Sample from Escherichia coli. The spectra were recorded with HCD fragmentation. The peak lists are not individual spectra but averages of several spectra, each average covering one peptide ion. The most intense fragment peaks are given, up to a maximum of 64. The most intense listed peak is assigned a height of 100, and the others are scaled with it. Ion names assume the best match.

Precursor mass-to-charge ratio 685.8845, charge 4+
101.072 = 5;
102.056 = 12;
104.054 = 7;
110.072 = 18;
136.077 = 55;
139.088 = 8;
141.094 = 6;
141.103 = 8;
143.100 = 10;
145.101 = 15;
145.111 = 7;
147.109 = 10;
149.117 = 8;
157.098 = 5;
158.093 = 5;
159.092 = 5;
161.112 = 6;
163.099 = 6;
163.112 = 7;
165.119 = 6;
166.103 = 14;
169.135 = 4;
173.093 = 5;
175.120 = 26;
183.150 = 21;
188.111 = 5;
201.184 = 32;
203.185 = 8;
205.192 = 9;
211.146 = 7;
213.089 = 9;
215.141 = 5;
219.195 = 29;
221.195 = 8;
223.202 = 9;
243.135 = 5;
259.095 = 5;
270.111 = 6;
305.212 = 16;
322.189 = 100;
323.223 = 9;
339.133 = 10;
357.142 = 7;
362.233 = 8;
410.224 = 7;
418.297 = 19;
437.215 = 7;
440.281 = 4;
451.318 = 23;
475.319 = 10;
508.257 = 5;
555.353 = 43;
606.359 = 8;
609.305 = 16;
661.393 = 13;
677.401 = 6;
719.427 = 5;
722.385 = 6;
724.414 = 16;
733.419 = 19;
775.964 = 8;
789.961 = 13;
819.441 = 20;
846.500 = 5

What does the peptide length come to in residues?
Residue count: 20.

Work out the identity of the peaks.
E immonium (102.056) | M immonium (104.054) | internal TA-CO (145.101) | y_1-NH3 (158.093) | internal TA (173.093) | y_1 (175.120) | internal PI-CO (183.150) | internal PI (211.146) | internal PD (213.089) | internal IT (215.141) | internal IE (243.135) | internal PDG (270.111) | cleaved tag (305.212) | y_2 (322.189) | internal PDGS (357.142) | b_1 (362.233) | y_7(2+) (410.224) | y_3 (437.215) | b_2 (475.319) | y_4 (508.257) | b_5(2+) (555.353) | b_3 (606.359) | y_5 (609.305) | b_7(2+) (661.393) | b_4 (677.401) | y_6 (722.385) | b_9-H2O(2+) (724.414) | b_9(2+) (733.419) | b_10(2+) (789.961) | y_7 (819.441) | b_11(2+) (846.500)

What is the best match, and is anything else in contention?
(+304.21)-GLMAK(+304.21)PDGSIIETPITAN(+0.98)FR
Confidence in the match: confident

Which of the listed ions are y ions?
y1, y2, y3, y4, y5, y6 and y7.

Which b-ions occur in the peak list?
b1, b2, b3, b4, b5, b7, b9, b10 and b11.

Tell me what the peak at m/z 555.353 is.
What appears at m/z 555.353 is b_5(2+), namely the first 5 residues (GLMAK), charge 2+.

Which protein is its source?
DNA-directed RNA polymerase subunit beta' (rpoC, P0A8T7), residues 745 to 764.